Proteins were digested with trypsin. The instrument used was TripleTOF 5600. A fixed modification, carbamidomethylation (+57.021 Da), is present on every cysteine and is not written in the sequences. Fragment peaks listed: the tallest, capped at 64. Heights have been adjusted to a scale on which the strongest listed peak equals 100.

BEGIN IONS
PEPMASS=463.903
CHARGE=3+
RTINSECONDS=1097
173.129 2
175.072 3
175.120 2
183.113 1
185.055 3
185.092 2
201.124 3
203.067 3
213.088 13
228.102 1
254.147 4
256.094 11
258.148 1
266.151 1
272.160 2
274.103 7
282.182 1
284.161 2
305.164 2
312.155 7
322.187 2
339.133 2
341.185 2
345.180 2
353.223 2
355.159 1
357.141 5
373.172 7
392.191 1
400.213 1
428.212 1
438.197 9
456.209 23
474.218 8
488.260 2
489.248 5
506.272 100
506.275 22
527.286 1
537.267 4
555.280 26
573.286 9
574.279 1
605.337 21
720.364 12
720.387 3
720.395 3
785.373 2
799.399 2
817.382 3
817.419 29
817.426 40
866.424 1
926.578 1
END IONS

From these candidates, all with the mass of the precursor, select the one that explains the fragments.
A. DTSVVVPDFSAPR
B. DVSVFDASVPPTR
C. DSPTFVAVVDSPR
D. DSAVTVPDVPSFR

DSAVTVPDVPSFR, candidate D.

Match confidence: 0.99
Peak assignments:
* 173.129 = internal VT-CO
* 175.072 = a2+
* 175.120 = y1+
* 183.113 = internal VT-H2O
* 185.055 = b2-H2O+
* 185.092 = internal PS
* 201.124 = internal VT
* 203.067 = b2+
* 213.088 = internal PD
* 256.094 = b3-H2O+
* 266.151 = internal VPS-H2O
* 272.160 = internal AVT
* 274.103 = b3+
* 284.161 = internal VPS
* 305.164 = y2-NH3+
* 312.155 = internal VPD
* 322.187 = y2+
* 355.159 = b4-H2O+
* 373.172 = b4+
* 392.191 = y3-NH3+
* 400.213 = y7-H2O++
* 456.209 = b5-H2O+
* 474.218 = b5+
* 488.260 = y4-H2O+
* 489.248 = y4-NH3+
* 506.272 = y4+
* 555.280 = b6-H2O+
* 573.286 = b6+
* 605.337 = y5+
* 720.364 = y6+
* 785.373 = b8+
* 799.399 = y7-H2O+
* 817.419 = y7+
* 866.424 = b9-H2O+